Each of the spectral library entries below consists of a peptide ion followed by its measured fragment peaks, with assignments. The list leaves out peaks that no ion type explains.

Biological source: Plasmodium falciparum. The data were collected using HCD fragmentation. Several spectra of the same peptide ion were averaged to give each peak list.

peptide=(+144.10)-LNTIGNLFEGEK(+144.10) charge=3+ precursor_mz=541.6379
145.109 27 cleaved tag
169.062 6 internal EG-H2O
172.072 11 internal GN
187.072 2 internal EG
200.140 4 internal NL-CO
201.628 3 y2-H2O++
228.136 3 internal NL
230.199 5 a1
233.166 7 internal LF-CO
249.125 14 internal FE-CO
258.194 11 b1
261.161 2 internal LF
277.120 10 internal FE
285.157 5 internal IGN
291.216 100 y1
334.142 2 internal FEG
372.238 21 b2
402.249 16 y2-H2O
420.260 19 y2
445.292 8 a3
455.276 49 b3-H2O
459.271 4 y3-H2O
473.287 47 b3
477.282 100 y3
558.377 8 a4
568.362 15 b4-H2O
586.372 22 b4
588.315 32 y4-H2O
606.325 50 y4
643.394 30 b5
729.443 10 a6
739.427 3 b6-H2O
740.414 3 b6-NH3
753.395 22 y5
757.437 62 b6
842.528 2 a7
870.522 15 b7
Confidence in the match: almost certain

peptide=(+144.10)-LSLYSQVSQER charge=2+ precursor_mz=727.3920
136.076 100 imm(Y)
145.108 58 cleaved tag
175.119 58 y1
216.098 13 internal SQ
230.198 17 a1
258.194 29 b1
345.227 24 b2
430.316 24 a3
440.300 14 b3-H2O
458.311 43 b3
519.253 20 y4
618.325 17 y5
621.376 20 b4
718.394 24 p-H2O++
718.897 33 p-H2O++ M+1
746.379 19 y6
833.411 77 y7
836.467 10 b6
996.477 81 y8
1109.561 27 y9
1196.591 98 y10
Confidence in the match: almost certain

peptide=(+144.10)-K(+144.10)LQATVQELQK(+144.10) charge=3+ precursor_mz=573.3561
145.108 12 cleaved tag
209.156 6 b1++
291.215 61 y1
329.728 63 b3++
365.247 43 b4++
386.228 14 y5-H2O++
401.264 19 y2-H2O
402.247 50 y2-NH3
406.765 100 b5-H2O++
415.771 57 b5++
417.306 6 b1
419.274 31 y2
456.299 18 b6-H2O++
465.305 24 b6++
529.335 41 b7++
530.390 6 b2
532.358 57 y3
567.353 10 p-H2O+++
567.683 18 p-NH3+++
585.343 5 b8-NH3++
593.856 34 b8++
643.391 15 y4-H2O
650.397 5 b9++
658.450 16 b3
661.401 57 y4
729.487 17 b4
771.448 10 y5-H2O
772.433 34 y5-NH3
789.459 37 y5
812.524 28 b5-H2O
830.534 15 b5
888.528 13 y6
911.595 9 b6-H2O
929.603 12 b6
Confidence in the match: almost certain

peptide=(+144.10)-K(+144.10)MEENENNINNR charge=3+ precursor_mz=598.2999
145.108 19 cleaved tag
158.092 6 y1-NH3
175.119 14 y1
209.156 10 b1++
272.134 6 y2-NH3
339.198 35 b3++
386.178 13 y3-NH3
403.204 37 y3
403.720 34 b4++
452.228 34 b5-NH3++
460.742 51 b5++
516.291 41 y4
525.262 45 b6++
573.774 19 b7-NH3++
582.284 35 b7++
592.623 100 p-NH3+++
613.306 9 y5-NH3
630.332 42 y5
630.793 19 b8-NH3++
639.305 21 b8++
677.390 15 b3
727.349 9 y6-NH3
744.375 41 y6
806.431 11 b4
856.390 8 y7-NH3
873.418 13 y7
920.475 9 b5
Confidence in the match: almost certain

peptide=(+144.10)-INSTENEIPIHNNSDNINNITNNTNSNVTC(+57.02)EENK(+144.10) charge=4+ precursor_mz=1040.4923
110.072 33 imm(H)
145.108 24 cleaved tag
184.072 16 internal NS-H2O
200.140 10 internal NI-CO
201.124 48 internal VT
202.083 20 internal NS
216.099 32 internal TN
228.135 20 internal NI
229.094 36 internal NN
230.078 14 internal DN
244.094 12 internal EN
291.216 73 y1
405.259 41 y2
534.303 26 y3
663.345 22 y4
689.362 21 b5
803.407 26 b6
823.379 39 y5
924.425 91 y6
932.447 100 b7
968.965 37 b16++
1006.480 10 y25+++
1023.500 17 y7
1025.501 12 b17++
1045.532 63 b8
1119.520 12 y28+++
1137.533 21 y8
1139.552 21 b19++
1224.566 20 y9
1321.600 11 y10-NH3
1338.620 63 y10
Confidence in the match: almost certain

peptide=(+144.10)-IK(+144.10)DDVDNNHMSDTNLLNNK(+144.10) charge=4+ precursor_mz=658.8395
110.072 59 imm(H)
145.109 39 cleaved tag
200.140 8 internal NL-CO
202.083 5 internal DN-CO
216.098 5 internal TN
228.135 8 internal NL
229.094 11 internal NN
230.078 9 internal DN
230.199 5 a1
258.194 5 b1
291.216 100 y1
323.214 11 b3++
380.727 18 b4++
388.233 11 y2-NH3
405.260 28 y2
447.235 7 b9+++
487.776 8 b6++
502.276 14 y3-NH3
519.303 36 y3
544.798 8 b7++
558.269 6 b12+++
593.306 6 b8-NH3++
601.819 16 b8++
632.386 11 y4
645.422 6 b3
661.835 5 b9-NH3++
670.349 14 b9++
760.447 7 b4
836.898 7 b12++
878.417 5 b13-H2O++
974.547 5 b6
1202.631 8 b8
Confidence in the match: almost certain